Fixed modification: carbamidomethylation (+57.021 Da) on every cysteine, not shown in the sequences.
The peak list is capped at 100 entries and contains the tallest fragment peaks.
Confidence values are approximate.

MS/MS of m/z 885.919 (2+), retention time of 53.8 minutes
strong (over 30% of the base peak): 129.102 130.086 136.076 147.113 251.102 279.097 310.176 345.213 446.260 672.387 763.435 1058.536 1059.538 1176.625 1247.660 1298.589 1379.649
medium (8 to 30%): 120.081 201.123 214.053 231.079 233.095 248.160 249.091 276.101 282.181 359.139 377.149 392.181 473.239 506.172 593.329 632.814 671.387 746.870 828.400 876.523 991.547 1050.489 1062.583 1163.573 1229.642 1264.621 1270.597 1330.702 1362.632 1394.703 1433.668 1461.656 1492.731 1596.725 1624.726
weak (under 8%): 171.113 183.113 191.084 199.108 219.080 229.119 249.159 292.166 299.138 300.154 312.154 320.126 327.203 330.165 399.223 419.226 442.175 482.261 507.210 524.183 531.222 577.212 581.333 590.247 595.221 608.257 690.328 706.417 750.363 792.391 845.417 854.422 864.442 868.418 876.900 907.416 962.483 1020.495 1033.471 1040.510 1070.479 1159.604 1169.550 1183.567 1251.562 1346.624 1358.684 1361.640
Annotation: y1+ +K 147.113 | y2+ +Y 310.176 | y3+ +Y 473.239 | y7+ 1050.489 | y8+ +L 1163.573 | y9+ +T 1264.621 | y9++ 632.814 | y10+ +D 1379.649 | y10++ 690.328 | y11+ +I 1492.731 | y11++ 746.870 | y12++ +Y 828.400 | b2+ +DY 279.097 | b3+ +I 392.181 | b4+ +D 507.210 | b5+ +T 608.257 | b8+ +LYR 1040.510 | b9+ +E 1169.550 | b10+ +E 1298.589 | b11+ +Y 1461.656 | b12+ +Y 1624.726 | y1-H2O+ 129.102 | y1-NH3+ 130.086 | y2-H2O+ 292.166 | y7-NH3+ 1033.471 | y10-H2O+ 1361.640 | y10-NH3+ 1362.632 | b5-H2O+ 590.247 | a2+ 251.102 | a10+ 1270.597 | a12+ 1596.725 | internal ID-CO 201.123 | internal ID 229.119 | internal IDT-H2O 312.154 | internal IDT 330.165 | Imm-Y 136.076
Assignment: DYIDTLYREEYYK, probability 99%
Modified residues: none
Matched intensity: 48%
Cleavages seen: 11 of 12
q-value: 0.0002
Observed mass: 1769.823 Da

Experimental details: Experimental condition: organism: Metallosphaera javensis and Candidatus Micrarchaeota ARM-1; material: whole cells; treatment: co-culture with symbiont ARM-1. Proteolysis: trypsin. Instrument: Orbitrap Exploris 480 (fragmentation by HCD).